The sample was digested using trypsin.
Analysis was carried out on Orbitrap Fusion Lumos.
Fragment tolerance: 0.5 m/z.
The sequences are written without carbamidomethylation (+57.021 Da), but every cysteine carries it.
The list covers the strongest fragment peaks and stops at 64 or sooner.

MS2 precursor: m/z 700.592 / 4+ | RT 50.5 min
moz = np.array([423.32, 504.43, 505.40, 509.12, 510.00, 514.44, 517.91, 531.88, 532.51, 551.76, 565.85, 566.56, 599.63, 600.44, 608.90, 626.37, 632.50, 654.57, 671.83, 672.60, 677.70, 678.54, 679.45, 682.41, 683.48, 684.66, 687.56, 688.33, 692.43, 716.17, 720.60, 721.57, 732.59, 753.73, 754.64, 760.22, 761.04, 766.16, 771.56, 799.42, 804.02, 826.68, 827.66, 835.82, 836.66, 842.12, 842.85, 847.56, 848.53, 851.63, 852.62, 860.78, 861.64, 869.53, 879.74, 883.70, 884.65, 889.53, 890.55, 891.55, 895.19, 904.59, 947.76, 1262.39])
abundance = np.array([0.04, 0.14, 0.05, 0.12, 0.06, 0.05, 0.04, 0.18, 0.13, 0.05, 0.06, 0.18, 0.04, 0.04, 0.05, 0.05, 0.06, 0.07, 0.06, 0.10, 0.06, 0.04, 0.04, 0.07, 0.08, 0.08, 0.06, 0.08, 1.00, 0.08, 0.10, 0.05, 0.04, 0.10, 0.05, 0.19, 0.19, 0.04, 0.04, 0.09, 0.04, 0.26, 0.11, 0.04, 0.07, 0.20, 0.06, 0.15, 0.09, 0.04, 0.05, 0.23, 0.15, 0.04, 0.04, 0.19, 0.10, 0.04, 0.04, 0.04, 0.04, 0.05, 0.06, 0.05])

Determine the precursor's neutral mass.
From (m/z − 1.00728) × 4 we get 2798.339 Da.

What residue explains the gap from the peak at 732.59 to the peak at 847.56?
gap=114.97; residue=aspartate (D); residue mass=115.03

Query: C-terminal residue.
K, that is, lysine.

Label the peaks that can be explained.
504.43: y4, 732.59: y6 +LD, 847.56: y7 +D, 531.88: y9++ +SK, 720.60: y12++ +TFE, 826.68: y14++ +PD, 883.70: y15++ +N, 947.76: y16++ +Q, 753.73: y19+++ +LNH, 799.42: y20+++ +H, 869.53: b14++, 505.40: y4 M+1, 848.53: y7 M+1

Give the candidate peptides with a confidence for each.
QFEHLNHQNPDTFESKDLDMLIK - 0.99

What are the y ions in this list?
y4, y6, y7, y9, y12, y14, y15, y16, y19 and y20.